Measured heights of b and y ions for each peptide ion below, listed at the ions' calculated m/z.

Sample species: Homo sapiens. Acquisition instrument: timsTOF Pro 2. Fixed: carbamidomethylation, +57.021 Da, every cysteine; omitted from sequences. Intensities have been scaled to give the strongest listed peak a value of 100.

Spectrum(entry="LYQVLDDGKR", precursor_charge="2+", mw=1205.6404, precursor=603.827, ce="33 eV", peaks=[(360.235, 41, "y3"), (405.213, 8, "b3"), (475.262, 28, "y4"), (590.289, 85, "y5"), (703.373, 51, "y6"), (802.442, 75, "y7"), (930.500, 100, "y8")])

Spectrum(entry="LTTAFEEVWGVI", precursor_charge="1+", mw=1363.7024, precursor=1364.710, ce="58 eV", peaks=[(387.224, 24, "b4"), (474.271, 39, "y4"), (534.292, 39, "b5"), (573.340, 33, "y5"), (663.335, 39, "b6"), (702.382, 10, "y6"), (792.377, 44, "b7"), (831.425, 10, "y7"), (891.446, 100, "b8"), (1049.530, 56, "y9"), (1077.525, 46, "b9"), (1134.547, 91, "b10"), (1233.615, 56, "b11")])

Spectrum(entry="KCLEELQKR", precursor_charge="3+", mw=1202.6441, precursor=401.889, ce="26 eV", peaks=[(303.214, 41, "y2"), (402.217, 91, "b3"), (431.272, 88, "y3"), (544.357, 75, "y4"), (660.302, 52, "b5"), (673.399, 100, "y5"), (802.442, 80, "y6"), (915.526, 94, "y7")])

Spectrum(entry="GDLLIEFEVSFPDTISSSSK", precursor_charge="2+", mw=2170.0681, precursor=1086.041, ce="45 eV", peaks=[(399.224, 67, "b4"), (495.241, 65, "y5"), (512.308, 61, "b5"), (608.325, 63, "y6"), (641.350, 100, "b6"), (709.373, 35, "y7"), (788.419, 68, "b7"), (917.461, 15, "b8"), (921.452, 67, "y9"), (1016.530, 16, "b9"), (1068.521, 49, "y10"), (1103.562, 41, "b10"), (1155.553, 44, "y11"), (1250.630, 29, "b11"), (1254.621, 13, "y12"), (1383.664, 29, "y13"), (1530.732, 27, "y14"), (1563.758, 39, "b14"), (1659.775, 17, "y15")])